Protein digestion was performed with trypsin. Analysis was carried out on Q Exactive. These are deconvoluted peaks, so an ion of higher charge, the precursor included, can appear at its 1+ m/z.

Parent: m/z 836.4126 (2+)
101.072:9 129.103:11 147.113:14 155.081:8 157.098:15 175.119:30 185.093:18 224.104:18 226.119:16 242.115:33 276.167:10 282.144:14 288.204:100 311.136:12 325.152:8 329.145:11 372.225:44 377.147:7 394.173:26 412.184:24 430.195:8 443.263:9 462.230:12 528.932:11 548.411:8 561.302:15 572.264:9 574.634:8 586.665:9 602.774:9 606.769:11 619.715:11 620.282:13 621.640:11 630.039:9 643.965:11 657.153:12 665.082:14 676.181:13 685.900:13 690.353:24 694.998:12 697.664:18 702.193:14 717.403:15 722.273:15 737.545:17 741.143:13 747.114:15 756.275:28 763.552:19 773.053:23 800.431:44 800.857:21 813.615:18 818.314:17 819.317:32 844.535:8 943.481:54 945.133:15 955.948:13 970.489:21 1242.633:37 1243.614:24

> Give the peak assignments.
  101.07 immonium Q
  129.10 y1-H2O
  147.11 y1
  157.10 a2
  185.09 b2
  224.10 b3-H2O
  242.12 b3
  311.14 b4-H2O
  329.15 b4
  372.23 y3
  412.18 b5-H2O
  430.20 b5
  443.26 y4
  572.26 PTSSQA internal
  943.48 y9
  1242.63 y12

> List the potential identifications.
SPGSTPTTPTSSQAPQK 99%

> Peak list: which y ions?
y1, y3, y4, y9 and y12.